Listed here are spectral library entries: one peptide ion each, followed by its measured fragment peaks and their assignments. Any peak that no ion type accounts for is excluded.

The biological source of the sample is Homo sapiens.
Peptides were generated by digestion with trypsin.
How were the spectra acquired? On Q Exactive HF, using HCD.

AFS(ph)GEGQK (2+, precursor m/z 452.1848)
(120.081 1.000) Imm-F|(129.103 0.330) y1-H2O|(130.086 0.077) y1-NH3|(147.113 0.197) y1|(191.118 0.755) a2|(219.113 0.307) b2|
(332.193 0.183) y3|(367.677 0.476) y7-H3PO4++|(416.664 0.103) y7++|(518.258 0.233) y5|(587.279 0.601) y6-H3PO4|(685.256 0.333) y6|
(734.349 0.197) y7-H3PO4
Chance of being right: 99%

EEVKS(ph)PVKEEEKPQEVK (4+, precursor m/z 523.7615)
(129.103 0.607) y1-H2O|(130.087 0.072) y1-NH3|(147.113 0.132) y1|(226.119 0.040) internal PQ|(228.171 0.078) y2-H2O|(231.098 0.107) a2|
(241.082 0.071) b2-H2O|(246.182 0.204) y2|(259.093 0.104) b2|(300.671 0.148) y5++|(355.162 0.038) internal PQE|(415.223 0.093) y10+++|
(420.236 0.026) y7-H2O++|(429.240 0.036) y7++|(454.230 0.026) internal PQEV|(459.240 0.031) y15++++|(468.246 0.024) b4-H2O|(480.597 0.128) y12+++|
(486.256 0.023) b4|(499.267 0.120) precursor-H3PO4++++|(499.518 0.148) precursor-H3PO4++++ isotope|(519.259 0.815) precursor-H2O++++|(519.509 1.000) precursor-NH3++++|(549.279 0.071) y9-H2O++|
(555.277 0.032) b5-H3PO4|(558.283 0.117) y9++|(578.961 0.089) y14+++|(600.336 0.211) y5|(611.984 0.095) y15+++|(622.331 0.119) y10++|
(635.245 0.034) b5-H2O|(649.307 0.027) b16+++|(720.391 0.031) y12++|(754.903 0.039) y13-H3PO4++
Chance of being right: 99%